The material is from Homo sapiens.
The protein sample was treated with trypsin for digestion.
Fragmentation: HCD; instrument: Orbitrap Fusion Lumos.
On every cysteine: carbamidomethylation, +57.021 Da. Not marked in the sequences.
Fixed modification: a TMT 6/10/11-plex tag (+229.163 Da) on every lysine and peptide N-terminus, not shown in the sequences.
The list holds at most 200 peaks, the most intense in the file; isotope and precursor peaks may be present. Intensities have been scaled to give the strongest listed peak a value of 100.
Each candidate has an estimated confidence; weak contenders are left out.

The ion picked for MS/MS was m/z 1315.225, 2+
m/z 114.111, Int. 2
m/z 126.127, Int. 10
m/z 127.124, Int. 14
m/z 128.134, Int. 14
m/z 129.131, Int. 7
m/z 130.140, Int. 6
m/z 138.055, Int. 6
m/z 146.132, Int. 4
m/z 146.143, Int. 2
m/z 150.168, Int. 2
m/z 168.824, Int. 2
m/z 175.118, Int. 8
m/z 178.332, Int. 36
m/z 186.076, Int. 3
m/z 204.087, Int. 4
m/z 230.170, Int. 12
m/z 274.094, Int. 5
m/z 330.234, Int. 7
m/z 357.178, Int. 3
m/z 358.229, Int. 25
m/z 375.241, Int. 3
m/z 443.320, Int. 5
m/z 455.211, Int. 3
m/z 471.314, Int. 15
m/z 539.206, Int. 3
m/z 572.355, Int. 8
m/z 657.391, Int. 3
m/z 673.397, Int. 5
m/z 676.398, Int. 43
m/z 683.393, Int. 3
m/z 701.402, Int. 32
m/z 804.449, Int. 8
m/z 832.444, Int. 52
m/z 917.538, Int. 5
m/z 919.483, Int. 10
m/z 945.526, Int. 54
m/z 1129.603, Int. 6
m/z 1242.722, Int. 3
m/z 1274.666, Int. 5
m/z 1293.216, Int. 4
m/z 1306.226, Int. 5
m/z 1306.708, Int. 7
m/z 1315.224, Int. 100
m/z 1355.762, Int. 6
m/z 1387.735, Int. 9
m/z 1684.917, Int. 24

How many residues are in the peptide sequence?
A total of 22 residues.

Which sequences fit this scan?
  QLTEMLPSILNQLGADSLTSLR (firm, 99%)

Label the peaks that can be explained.
126.127 -> reporter ion | 127.124 -> reporter ion | 128.134 -> reporter ion | 129.131 -> reporter ion | 130.140 -> reporter ion | 175.118 -> y1 | 230.170 -> whole tag | 330.234 -> a1 | 357.178 -> int(LGAD) | 358.229 -> b1 | 375.241 -> y3 | 443.320 -> a2 | 471.314 -> b2 | 572.355 -> b3 | 676.398 -> y6 | 683.393 -> b4-H2O | 701.402 -> b4 | 804.449 -> a5 | 832.444 -> b5 | 919.483 -> y9 | 945.526 -> b6 | 1129.603 -> b8 | 1274.666 -> y12 | 1306.226 -> prec-H2O++ | 1306.708 -> prec-NH3++ | 1315.224 -> prec++ | 1355.762 -> b10 | 1387.735 -> y13 | 1684.917 -> y16

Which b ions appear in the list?
b1, b2, b3, b4, b5, b6, b8 and b10.